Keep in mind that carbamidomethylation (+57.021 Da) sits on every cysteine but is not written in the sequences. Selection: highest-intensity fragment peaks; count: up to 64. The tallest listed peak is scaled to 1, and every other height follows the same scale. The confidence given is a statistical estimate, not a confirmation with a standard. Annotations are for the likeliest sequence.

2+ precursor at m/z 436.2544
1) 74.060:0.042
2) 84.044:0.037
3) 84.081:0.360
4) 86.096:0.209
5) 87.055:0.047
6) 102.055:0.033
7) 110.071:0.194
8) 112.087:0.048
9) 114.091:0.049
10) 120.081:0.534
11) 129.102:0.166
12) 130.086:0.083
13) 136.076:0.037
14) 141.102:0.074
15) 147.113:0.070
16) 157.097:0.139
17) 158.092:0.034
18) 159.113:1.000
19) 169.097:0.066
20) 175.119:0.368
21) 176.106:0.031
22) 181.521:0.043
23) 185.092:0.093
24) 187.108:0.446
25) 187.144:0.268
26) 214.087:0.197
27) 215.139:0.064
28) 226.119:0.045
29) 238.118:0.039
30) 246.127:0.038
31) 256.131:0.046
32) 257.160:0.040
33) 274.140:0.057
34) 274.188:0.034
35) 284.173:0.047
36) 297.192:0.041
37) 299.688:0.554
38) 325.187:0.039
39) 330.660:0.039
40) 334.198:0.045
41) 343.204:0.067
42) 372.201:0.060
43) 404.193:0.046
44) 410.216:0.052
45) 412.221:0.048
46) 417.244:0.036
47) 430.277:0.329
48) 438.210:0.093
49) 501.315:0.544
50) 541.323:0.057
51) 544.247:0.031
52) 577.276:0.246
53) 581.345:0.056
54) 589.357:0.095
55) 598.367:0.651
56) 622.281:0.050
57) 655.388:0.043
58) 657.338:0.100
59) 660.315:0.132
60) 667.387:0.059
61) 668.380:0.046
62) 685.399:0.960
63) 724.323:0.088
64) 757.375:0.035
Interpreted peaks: 112.087: immonium R-NH3 | 129.102: internal-GV-CO | 157.097: internal-GV | 158.092: y1-NH3 | 159.113: a2 | 169.097: b2-H2O | 175.119: y1 | 185.092: internal-SP | 187.108: b2 | 226.119: internal-PAG | 256.131: b3-H2O | 257.160: y2-NH3 | 274.140: b3 | 274.188: y2 | 299.688: y6++ | 325.187: internal-PAGV | 334.198: y7-H2O++ | 343.204: y7++ | 430.277: y4 | 501.315: y5 | 581.345: y6-NH3 | 598.367: y6 | 667.387: y7-H2O | 668.380: y7-NH3 | 685.399: y7
First choice: SVSPAGVVR
ID confidence: firm
Not ruled out: none
Chemical formula: C37H66N12O12 | Monoisotopic mass: 870.4923 Da | Precursor error: +2.2 ppm | Intensity explained: 61% | Backbone bonds with an ion: 6 of 8 | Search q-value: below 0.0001 | From protein: Uncharacterized protein (TGME49_243460, S8FA25) | Residues whose order the peaks leave open: S1-V2, G6-V7

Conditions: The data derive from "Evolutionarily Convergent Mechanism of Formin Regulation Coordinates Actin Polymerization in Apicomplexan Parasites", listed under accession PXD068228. Biological source: Toxoplasma gondii ME49. Proteolytic enzyme: trypsin. What were the spectra measured on? Orbitrap Eclipse.